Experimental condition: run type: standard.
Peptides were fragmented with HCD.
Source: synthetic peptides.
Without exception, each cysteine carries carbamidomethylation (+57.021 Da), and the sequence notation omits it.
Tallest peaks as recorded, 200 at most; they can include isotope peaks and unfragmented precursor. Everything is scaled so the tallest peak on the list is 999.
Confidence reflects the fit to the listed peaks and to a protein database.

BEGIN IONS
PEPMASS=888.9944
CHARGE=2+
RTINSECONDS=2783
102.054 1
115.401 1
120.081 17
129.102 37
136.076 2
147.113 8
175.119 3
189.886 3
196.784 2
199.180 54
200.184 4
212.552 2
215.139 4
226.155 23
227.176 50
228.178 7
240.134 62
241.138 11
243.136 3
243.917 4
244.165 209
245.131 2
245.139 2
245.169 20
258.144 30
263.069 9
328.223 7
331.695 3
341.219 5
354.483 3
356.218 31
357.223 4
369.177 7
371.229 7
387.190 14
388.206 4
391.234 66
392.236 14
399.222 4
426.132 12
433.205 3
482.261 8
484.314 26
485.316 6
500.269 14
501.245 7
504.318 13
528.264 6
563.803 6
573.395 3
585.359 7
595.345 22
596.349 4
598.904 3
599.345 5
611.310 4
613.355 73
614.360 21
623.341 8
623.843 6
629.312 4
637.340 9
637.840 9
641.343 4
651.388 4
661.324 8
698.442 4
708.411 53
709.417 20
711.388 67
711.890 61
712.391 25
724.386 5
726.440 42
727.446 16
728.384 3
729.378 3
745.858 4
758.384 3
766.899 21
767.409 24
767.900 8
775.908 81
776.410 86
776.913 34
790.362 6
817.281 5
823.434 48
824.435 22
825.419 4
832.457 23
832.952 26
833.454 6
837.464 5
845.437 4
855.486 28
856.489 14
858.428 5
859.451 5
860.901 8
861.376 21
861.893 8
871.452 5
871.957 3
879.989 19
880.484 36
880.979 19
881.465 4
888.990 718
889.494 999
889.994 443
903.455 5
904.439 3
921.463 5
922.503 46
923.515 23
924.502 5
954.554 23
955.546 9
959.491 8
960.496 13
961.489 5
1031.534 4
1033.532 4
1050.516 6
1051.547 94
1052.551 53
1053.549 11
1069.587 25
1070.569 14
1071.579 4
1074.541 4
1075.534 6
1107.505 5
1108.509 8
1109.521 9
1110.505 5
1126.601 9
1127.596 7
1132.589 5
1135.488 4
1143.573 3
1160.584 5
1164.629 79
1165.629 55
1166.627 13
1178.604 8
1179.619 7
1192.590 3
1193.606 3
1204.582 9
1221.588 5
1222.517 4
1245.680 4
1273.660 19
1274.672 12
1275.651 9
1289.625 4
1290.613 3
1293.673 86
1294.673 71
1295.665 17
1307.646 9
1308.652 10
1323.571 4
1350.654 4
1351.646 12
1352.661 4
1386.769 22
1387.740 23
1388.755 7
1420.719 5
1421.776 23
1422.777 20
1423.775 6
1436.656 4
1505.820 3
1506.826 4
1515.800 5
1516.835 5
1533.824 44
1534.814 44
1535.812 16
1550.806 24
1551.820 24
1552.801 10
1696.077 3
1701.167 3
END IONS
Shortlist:
1. IIEKEIEVDGFLFPK	almost certain, 99%
Mods: none
Monoisotopic mass: 1775.9709 Da
Mass error: +1.9 ppm
Precursor neutral mass: 1775.974 Da
Order taken from the database: none
Fragment matches: imm(E) (102.054), imm(F) (120.081), y1-H2O (129.102), y1 (147.113), a2 (199.180), a2 isotope (200.184), int. IE-CO (215.139), y2-H2O (226.155), b2 (227.176), b2 isotope (228.178), int. EK-H2O (240.134), int. EK-H2O isotope (241.138), int. IE (243.136), y2 (244.165), y2 isotope (245.169), int. EK (258.144), a3 (328.223), b3 (356.218), b3 isotope (357.223), int. EKE-H2O (369.177), int. IEK (371.229), int. EKE (387.190), y3 (391.234), y3 isotope (392.236), int. DGFL (433.205), b4 (484.314), b4 isotope (485.316), int. IEKE (500.269), y4 (504.318), b10^2 (563.803), a5 (585.359), b5-H2O (595.345), b5-H2O isotope (596.349), b5 (613.355), b5 isotope (614.360), b11^2 (637.340), b11^2 isotope (637.840), y5 (651.388), a6 (698.442), y6 (708.411), y6 isotope (709.417), y12^2 (711.388), y12^2 isotope (711.890), y12^2 2nd isotope (712.391), b6 (726.440), b6 isotope (727.446), y13-H2O^2 (766.899), b13^2 (767.409), y13^2 (775.908), y13^2 isotope (776.410), y13^2 2nd isotope (776.913), y7 (823.434), y7 isotope (824.435), y14^2 (832.457), y14^2 isotope (832.952), y14^2 2nd isotope (833.454), b7-H2O (837.464), b7 (855.486), b7 isotope (856.489), precursor-H2O^2 (879.989), precursor-NH3^2 (880.484), precursor-NH3^2 isotope (880.979), precursor^2 (888.990), precursor^2 isotope (889.494), precursor^2 2nd isotope (889.994), y8 (922.503), y8 isotope (923.515), b8 (954.554), y9-H2O (1033.532), y9 (1051.547), y9 isotope (1052.551), y9 2nd isotope (1053.549), b9 (1069.587), b10 (1126.601), b10 isotope (1127.596), y10 (1164.629), y10 isotope (1165.629), y10 2nd isotope (1166.627), a11 (1245.680), b11 (1273.660), b11 isotope (1274.672), y11-H2O (1275.651), y11 (1293.673), y11 isotope (1294.673), y12 (1421.776), y12 isotope (1422.777), y12 2nd isotope (1423.775), a13 (1505.820), a13 isotope (1506.826), b13-H2O (1515.800), b13 (1533.824), b13 isotope (1534.814), b13 2nd isotope (1535.812), y13 (1550.806), y13 isotope (1551.820)